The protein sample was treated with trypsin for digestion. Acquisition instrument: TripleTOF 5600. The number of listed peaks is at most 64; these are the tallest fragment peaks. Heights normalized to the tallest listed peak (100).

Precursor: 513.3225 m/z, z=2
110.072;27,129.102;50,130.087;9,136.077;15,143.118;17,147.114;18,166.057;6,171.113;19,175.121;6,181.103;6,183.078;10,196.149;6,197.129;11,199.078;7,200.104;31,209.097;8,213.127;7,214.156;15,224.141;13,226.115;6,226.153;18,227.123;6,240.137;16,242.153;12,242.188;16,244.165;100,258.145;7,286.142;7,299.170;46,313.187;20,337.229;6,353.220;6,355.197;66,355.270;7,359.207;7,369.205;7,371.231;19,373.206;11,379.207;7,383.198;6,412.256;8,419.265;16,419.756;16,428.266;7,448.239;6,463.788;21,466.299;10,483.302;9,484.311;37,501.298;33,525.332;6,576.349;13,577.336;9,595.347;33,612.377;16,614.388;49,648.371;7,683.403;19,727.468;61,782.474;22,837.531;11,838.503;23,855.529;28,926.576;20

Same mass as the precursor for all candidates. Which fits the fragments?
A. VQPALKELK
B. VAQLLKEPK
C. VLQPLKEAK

The answer is B, VAQLLKEPK.

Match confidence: 99%
What each peak is:
y1-H2O+ 129.102
y1-NH3+ 130.087
a2+ 143.118
y1+ 147.114
b2+ 171.113
internal-AQ 200.104
y2-H2O+ 226.153
y4-H2O++ 242.153
y2+ 244.165
internal-KE 258.145
b3+ 299.170
internal-AQL 313.187
y3-H2O+ 355.197
internal-LLK 355.270
internal-LKE 371.231
y3+ 373.206
b4+ 412.256
y7-H2O++ 419.265
y7-NH3++ 419.756
y7++ 428.266
y8++ 463.788
y4-H2O+ 483.302
internal-LLKE 484.311
y4+ 501.298
b5+ 525.332
y5+ 614.388
y6+ 727.468
b7+ 782.474
y7-H2O+ 837.531
y7-NH3+ 838.503
y7+ 855.529
y8+ 926.576